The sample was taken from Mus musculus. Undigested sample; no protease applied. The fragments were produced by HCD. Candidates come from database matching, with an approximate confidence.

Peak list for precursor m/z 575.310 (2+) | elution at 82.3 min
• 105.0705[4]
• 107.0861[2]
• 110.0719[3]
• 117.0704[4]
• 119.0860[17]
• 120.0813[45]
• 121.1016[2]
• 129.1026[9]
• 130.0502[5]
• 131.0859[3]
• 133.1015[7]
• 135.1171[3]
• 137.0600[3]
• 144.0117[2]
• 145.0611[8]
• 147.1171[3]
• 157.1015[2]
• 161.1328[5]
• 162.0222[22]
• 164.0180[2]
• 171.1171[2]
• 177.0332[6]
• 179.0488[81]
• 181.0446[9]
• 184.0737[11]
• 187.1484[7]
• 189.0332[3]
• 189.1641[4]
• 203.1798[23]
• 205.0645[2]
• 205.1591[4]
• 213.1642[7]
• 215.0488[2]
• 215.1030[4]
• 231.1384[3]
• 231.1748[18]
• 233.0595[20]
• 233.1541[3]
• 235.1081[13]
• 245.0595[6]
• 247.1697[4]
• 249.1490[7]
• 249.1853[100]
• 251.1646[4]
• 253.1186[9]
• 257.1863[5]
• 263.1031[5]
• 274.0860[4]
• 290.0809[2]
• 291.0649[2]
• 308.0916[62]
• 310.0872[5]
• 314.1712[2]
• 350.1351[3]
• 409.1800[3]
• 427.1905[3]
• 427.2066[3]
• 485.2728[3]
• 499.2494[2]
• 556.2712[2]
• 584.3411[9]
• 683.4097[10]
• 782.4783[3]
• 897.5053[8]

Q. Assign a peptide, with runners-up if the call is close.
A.
- AGDKLVVVDFS, high, 98%

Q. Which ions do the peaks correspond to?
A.
120.08: immonium F
235.11: y(2)-H2O
683.41: b(7)
584.34: b(6)
253.12: y(2)
897.51: b(9)
485.27: b(5)
782.48: b(8)
350.14: y(3)-H2O

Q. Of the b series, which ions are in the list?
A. b5, b6, b7, b8 and b9.

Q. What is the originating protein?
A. Thioredoxin (Txn, P10639), residues 18 to 28.